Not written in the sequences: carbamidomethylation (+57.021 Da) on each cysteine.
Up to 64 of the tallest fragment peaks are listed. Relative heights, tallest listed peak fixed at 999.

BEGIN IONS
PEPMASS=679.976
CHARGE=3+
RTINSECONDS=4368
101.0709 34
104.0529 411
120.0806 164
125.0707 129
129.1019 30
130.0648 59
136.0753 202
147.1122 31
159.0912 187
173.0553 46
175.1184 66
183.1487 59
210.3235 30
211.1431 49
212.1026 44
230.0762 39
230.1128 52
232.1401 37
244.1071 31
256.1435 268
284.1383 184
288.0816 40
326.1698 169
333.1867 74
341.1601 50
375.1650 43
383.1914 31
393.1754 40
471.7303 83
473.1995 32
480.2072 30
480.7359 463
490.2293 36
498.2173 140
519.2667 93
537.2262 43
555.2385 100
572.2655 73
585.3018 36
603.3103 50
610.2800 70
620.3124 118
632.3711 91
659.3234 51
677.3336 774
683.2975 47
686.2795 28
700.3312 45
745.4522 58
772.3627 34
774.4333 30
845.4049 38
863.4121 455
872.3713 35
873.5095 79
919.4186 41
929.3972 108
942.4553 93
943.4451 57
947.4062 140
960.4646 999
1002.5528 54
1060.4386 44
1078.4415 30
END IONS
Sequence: no confident match

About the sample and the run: This one is from Actinia fragacea. Sample details: material: nematocysts; extract: SDT buffer protein extract, trypsin digest. The sample was digested using trypsin. Note that the instrument was Q Exactive HF.